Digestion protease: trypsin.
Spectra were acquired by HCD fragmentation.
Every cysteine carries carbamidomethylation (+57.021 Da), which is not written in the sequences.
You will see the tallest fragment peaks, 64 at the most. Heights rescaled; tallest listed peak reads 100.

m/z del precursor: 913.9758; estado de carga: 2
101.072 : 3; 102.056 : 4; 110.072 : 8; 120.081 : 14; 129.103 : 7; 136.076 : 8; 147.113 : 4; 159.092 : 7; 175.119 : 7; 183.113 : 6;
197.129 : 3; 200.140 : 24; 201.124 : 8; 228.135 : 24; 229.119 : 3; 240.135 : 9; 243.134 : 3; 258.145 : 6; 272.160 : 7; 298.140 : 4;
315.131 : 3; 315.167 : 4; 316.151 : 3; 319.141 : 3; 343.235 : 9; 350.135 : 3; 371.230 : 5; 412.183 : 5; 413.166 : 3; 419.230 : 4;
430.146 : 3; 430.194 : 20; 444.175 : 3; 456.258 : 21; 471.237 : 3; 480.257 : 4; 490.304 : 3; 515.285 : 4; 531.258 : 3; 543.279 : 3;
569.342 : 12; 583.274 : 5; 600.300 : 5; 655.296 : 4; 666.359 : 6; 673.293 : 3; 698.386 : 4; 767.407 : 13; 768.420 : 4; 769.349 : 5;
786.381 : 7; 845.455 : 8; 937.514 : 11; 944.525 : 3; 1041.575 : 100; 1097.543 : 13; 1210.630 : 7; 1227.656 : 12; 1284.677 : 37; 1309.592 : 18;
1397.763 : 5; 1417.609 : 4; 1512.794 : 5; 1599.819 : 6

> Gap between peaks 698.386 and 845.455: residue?
A residue mass of 147.068, that of phenylalanine (F), matches the observed gap of 147.069.

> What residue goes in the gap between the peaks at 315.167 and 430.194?
For a gap of 115.027, the match is aspartate (D), with residue mass 115.027.

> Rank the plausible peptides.
  NLSDIGWPVFEIPSPR, 0.99

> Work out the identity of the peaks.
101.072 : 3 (n/a); 102.056 : 4 (imm. E); 110.072 : 8 (n/a); 120.081 : 14 (imm. F); 129.103 : 7 (n/a); 136.076 : 8 (n/a); 147.113 : 4 (n/a); 159.092 : 7 (imm. W); 175.119 : 7 (y1); 183.113 : 6 (int LS-H2O);
197.129 : 3 (int PV); 200.140 : 24 (a2); 201.124 : 8 (int LS); 228.135 : 24 (b2); 229.119 : 3 (int DI); 240.135 : 9 (n/a); 243.134 : 3 (int EI); 258.145 : 6 (n/a); 272.160 : 7 (n/a); 298.140 : 4 (b3-NH3);
315.131 : 3 (n/a); 315.167 : 4 (b3); 316.151 : 3 (int LSD); 319.141 : 3 (n/a); 343.235 : 9 (n/a); 350.135 : 3 (n/a); 371.230 : 5 (n/a); 412.183 : 5 (b4-H2O); 413.166 : 3 (b4-NH3); 419.230 : 4 (n/a);
430.146 : 3 (n/a); 430.194 : 20 (b4); 444.175 : 3 (n/a); 456.258 : 21 (y4); 471.237 : 3 (n/a); 480.257 : 4 (n/a); 490.304 : 3 (n/a); 515.285 : 4 (a5); 531.258 : 3 (n/a); 543.279 : 3 (b5);
569.342 : 12 (y5); 583.274 : 5 (b6-NH3); 600.300 : 5 (b6); 655.296 : 4 (n/a); 666.359 : 6 (n/a); 673.293 : 3 (n/a); 698.386 : 4 (y6); 767.407 : 13 (n/a); 768.420 : 4 (n/a); 769.349 : 5 (b7-NH3);
786.381 : 7 (b7); 845.455 : 8 (y7); 937.514 : 11 (n/a); 944.525 : 3 (y8); 1041.575 : 100 (y9); 1097.543 : 13 (n/a); 1210.630 : 7 (y10-NH3); 1227.656 : 12 (y10); 1284.677 : 37 (y11); 1309.592 : 18 (n/a);
1397.763 : 5 (y12); 1417.609 : 4 (n/a); 1512.794 : 5 (y13); 1599.819 : 6 (y14)
Likely also present: ADQELLMYSHDNIICGITSVAFSR (3+), giving 315.131 [b3], 444.175 [b4], 480.257 [y4], 666.359 [y6], 767.407 [y7], 937.514 [y9], 1097.543 [y10], 1417.609 [b12]